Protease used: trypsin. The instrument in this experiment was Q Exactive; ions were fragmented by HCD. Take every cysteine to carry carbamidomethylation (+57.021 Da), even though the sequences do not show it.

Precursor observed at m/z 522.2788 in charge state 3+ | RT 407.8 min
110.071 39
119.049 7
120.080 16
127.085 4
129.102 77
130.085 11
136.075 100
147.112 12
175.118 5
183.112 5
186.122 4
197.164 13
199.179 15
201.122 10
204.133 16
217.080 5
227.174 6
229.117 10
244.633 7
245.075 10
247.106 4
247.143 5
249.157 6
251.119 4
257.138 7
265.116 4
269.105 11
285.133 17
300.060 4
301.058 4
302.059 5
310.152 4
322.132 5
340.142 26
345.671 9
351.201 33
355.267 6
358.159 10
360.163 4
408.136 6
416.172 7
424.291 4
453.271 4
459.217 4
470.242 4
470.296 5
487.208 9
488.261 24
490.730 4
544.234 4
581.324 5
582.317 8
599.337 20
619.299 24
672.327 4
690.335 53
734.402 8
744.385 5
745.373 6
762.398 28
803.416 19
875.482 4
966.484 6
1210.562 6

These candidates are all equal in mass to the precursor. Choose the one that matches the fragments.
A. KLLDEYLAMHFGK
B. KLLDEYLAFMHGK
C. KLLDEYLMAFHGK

Best fit: A

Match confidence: confident
Peak annotations:
136.075 → immonium Y
129.102 → y1-18
690.335 → y6
110.071 → immonium H
351.201 → y3
762.398 → b6
340.142 → internal-AMH
488.261 → y4
619.299 → y5
599.337 → b5
803.416 → y7
285.133 → internal-HF
120.080 → immonium F
204.133 → y2
199.179 → internal-LL-28
147.112 → y1
130.085 → y1-17
269.105 → internal-MH
358.159 → internal-LDE
229.117 → internal-LD
201.122 → internal-LD-28
245.075 → internal-DE
345.671 → y6^2
487.208 → internal-AMHF
734.402 → a6
257.138 → internal-HF-28
416.172 → internal-MHF
244.633 → y4^2
408.136 → internal-DEY
966.484 → y8
745.373 → b6-17
227.174 → internal-LL
355.267 → b3
470.296 → b4
744.385 → b6-18
581.324 → b5-18
217.080 → internal-DE-28
453.271 → b4-17
186.122 → y2-18
875.482 → b7
310.152 → y5^2